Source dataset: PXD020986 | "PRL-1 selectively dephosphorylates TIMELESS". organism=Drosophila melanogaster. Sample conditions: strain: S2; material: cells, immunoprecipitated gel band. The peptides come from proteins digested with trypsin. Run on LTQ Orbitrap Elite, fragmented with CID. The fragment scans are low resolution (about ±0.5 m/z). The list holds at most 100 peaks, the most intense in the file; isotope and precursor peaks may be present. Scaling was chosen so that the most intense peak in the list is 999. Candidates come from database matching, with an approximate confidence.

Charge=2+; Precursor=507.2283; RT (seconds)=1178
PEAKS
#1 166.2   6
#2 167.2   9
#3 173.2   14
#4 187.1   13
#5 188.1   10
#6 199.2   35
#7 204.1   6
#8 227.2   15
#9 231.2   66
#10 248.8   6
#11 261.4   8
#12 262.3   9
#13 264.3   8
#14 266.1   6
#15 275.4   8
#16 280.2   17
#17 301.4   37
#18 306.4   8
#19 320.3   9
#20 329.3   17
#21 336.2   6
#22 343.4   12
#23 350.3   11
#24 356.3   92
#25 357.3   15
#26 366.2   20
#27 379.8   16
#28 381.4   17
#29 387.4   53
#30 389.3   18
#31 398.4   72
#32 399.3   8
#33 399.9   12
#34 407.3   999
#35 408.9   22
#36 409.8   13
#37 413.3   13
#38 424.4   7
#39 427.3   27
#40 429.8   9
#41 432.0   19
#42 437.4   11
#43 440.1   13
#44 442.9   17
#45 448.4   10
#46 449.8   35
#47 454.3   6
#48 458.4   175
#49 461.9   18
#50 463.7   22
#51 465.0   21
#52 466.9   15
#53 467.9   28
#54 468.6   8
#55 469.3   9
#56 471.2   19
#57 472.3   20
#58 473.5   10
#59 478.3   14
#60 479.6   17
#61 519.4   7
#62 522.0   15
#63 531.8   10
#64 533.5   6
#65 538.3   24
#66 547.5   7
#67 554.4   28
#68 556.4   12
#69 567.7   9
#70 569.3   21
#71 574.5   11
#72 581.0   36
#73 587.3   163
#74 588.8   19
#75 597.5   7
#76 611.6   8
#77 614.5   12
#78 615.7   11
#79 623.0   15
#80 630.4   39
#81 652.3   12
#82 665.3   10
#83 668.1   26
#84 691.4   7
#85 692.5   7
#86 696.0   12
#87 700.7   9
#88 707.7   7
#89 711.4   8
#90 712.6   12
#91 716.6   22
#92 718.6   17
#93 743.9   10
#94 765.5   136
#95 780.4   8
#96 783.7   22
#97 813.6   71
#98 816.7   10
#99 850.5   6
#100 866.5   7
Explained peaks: 231.2 y2+, 387.4 y3+, 407.3 y7++, 427.3 b4+, 458.4 y4+, 538.3 b5-H2O+, 569.3 y5-H2O+, 587.3 y5+, 716.6 y6+, 765.5 b7-H2O+, 783.7 b7+, 813.6 y7+
Interpretation: EAPEEARPD - 99%
PTMs: none | Theoretical neutral mass: 1012.4462 Da | Intensity explained: 57% | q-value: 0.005 | Residues the ladder does not order: E1-A2, P8-D9